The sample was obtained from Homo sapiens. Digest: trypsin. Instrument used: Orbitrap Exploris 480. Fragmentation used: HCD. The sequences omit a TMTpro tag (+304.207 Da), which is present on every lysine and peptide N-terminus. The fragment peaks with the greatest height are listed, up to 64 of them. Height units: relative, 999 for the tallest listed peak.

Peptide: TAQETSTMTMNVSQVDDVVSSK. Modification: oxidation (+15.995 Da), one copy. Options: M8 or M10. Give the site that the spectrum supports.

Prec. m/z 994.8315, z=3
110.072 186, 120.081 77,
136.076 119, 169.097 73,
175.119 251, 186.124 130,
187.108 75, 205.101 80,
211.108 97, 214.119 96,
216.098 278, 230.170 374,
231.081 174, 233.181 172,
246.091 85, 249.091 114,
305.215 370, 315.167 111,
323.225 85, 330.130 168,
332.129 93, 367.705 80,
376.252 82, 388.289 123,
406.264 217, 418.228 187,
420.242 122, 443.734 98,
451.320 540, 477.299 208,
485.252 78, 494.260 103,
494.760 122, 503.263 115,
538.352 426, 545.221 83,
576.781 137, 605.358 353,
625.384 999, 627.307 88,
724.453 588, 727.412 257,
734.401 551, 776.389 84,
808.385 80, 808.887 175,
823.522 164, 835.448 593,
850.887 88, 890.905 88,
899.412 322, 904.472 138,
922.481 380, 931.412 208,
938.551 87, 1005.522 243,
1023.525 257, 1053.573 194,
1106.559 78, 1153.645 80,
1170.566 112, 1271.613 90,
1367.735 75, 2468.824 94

b8 at 1170.566 and b9 at 1271.613: consistent with M8, not with M10. It sits on M8: TAQETSTM[Oxidation]TMNVSQVDDVVSSK.

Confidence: 0.99
Ions assigned: 169.097 (int VS-18); 186.124 (int NV-28); 187.108 (int VS); 214.119 (int NV); 216.098 (int SQ); 231.081 (int TM[Oxidation]-18); 246.091 (int MN); 249.091 (int TM[Oxidation]); 305.215 (whole tag); 315.167 (int VSQ); 330.130 (int VDD); 406.264 (b1); 451.320 (y1); 477.299 (b2); 538.352 (y2); 605.358 (b3); 625.384 (y3); 724.453 (y4); 734.401 (b4); 823.522 (y5); 835.448 (b5); 904.472 (b6-18); 922.481 (b6); 938.551 (y6); 1005.522 (b7-18); 1023.525 (b7); 1053.573 (y7); 1106.559 (b8-64); 1170.566 (b8); 1271.613 (b9); 1367.735 (y10)